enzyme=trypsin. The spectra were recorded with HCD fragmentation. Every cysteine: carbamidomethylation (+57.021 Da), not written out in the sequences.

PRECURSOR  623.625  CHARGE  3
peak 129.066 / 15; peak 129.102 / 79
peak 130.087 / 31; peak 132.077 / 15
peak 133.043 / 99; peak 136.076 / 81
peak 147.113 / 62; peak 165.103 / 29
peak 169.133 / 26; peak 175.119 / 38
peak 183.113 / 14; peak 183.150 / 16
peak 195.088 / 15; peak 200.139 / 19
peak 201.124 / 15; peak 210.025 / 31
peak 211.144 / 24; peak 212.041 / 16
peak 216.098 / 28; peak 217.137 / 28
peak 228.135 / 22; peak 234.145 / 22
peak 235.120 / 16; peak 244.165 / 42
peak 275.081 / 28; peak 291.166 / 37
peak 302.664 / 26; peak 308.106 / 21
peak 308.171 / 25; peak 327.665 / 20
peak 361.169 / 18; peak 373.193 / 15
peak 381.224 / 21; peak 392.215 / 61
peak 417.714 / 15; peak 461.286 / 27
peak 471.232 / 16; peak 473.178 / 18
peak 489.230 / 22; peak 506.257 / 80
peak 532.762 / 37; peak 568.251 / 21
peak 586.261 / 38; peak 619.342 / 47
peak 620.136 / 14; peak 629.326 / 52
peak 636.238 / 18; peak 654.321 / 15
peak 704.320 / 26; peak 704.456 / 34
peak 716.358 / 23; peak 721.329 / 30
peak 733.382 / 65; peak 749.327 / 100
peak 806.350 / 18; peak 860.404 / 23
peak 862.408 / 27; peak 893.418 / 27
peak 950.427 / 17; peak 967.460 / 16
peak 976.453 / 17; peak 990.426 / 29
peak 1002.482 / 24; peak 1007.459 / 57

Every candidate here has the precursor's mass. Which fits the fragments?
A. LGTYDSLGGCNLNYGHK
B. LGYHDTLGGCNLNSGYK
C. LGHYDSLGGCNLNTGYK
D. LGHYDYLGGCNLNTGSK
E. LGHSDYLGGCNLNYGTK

LGHYDYLGGCNLNTGSK, listed as D. Series b and y, matched ions: 1 for A, 3 for B, 4 for C, 16 for D and 2 for E.

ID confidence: 0.99
Identified fragments:
147.113: y1+ +K
234.145: y2+ +S
291.166: y3+ +G
392.215: y4+ +T
506.257: y5+ +N
619.342: y6+ +L
733.382: y7+ +N
893.418: y8+ +C
950.427: y9+ +G
1007.459: y10+ +G
308.171: b3+ +LGH
471.232: b4+ +Y
586.261: b5+ +D
749.327: b6+ +Y
862.408: b7+ +L
976.453: b9+ +GG
129.102: y1-H2O+
130.087: y1-NH3+
489.230: y5-NH3+
716.358: y7-NH3+
990.426: y10-NH3+
568.251: b5-H2O+
721.329: a6+
195.088: GH internal
200.139: NL-CO internal
216.098: NT internal
228.135: NL internal
275.081: CN internal
473.178: GHYD internal
133.043: C(cam) immonium
136.076: Y immonium